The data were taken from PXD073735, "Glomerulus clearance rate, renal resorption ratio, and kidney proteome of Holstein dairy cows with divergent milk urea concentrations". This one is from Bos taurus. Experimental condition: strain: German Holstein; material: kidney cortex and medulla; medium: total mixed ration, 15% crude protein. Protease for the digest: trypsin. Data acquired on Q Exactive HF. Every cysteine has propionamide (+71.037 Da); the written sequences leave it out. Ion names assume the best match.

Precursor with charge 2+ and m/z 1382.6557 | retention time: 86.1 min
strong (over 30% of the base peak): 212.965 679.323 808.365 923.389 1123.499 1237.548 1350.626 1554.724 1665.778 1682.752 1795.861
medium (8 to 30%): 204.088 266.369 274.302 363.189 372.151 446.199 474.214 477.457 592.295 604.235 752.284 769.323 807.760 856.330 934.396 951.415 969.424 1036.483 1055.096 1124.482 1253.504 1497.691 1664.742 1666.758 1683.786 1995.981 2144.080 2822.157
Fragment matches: y3 +ESK 363.189, y5 +TQ 592.295, y6 +S 679.323, y7 +E 808.365, y8 +D 923.389, y9 +L 1036.483, y10 +S 1123.499, y11 +N 1237.548, y12 +I 1350.626, y13 +F 1497.691, y14 +G 1554.724, y16 +LQ 1795.861, y18 +SL 1995.981, b4 372.151, b7 +SYF 769.323, b9 +SL 969.424, y4-NH3 474.214, y15-NH3 1665.778, b6-H2O 604.235, b7-NH3 752.284, b9-H2O 951.415
Leading candidate: NAADSYFSLLQGFINSLDESTQESK - 0.99
Modified residues: none; Formula: C120H182N30O45; Theoretical neutral mass: 2763.2875 Da; Precursor mass error: +3.4 ppm; Matched intensity: 71%; Precursor neutral mass: 2763.297 Da; Residues whose order the peaks leave open: N1-D4, S5-F7, S8-L9, L10-Q11, T21-Q22, E23-K25